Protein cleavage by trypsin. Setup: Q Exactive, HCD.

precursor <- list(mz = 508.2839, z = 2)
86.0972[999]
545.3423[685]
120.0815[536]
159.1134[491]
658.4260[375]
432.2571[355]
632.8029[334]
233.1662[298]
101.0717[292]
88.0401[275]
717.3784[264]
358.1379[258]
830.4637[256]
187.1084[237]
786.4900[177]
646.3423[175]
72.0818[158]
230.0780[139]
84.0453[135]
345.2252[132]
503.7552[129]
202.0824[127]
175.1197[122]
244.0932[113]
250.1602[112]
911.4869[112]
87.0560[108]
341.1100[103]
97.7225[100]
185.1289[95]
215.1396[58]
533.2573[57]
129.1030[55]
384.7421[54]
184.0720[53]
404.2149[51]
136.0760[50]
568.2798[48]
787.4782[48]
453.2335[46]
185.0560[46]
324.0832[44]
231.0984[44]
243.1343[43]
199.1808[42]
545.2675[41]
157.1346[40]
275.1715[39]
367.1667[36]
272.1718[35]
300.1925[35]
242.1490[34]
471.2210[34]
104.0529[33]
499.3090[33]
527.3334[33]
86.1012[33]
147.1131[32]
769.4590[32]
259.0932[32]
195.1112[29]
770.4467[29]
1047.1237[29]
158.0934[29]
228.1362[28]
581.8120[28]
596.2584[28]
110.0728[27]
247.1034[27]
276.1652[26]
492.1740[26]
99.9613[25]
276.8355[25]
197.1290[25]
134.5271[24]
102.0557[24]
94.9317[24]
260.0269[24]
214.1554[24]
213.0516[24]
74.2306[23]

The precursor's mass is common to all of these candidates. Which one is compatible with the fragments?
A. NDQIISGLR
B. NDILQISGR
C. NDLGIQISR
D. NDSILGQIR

A: NDQIISGLR.

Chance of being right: 0.99
Peak annotations: 84.05 is imm Q-17 | 86.10 is imm L/I | 87.06 is a(1) | 88.04 is imm D | 101.07 is imm Q | 158.09 is y(1)-17 | 175.12 is y(1) | 202.08 is a(2) | 213.05 is b(2)-17 | 230.08 is b(2) | 341.11 is b(3)-17 | 345.23 is y(3) | 358.14 is b(3) | 384.74 is y(7)-18(2+) | 432.26 is y(4) | 471.22 is b(4) | 527.33 is y(5)-18 | 545.34 is y(5) | 658.43 is y(6) | 769.46 is y(7)-17 | 786.49 is y(7)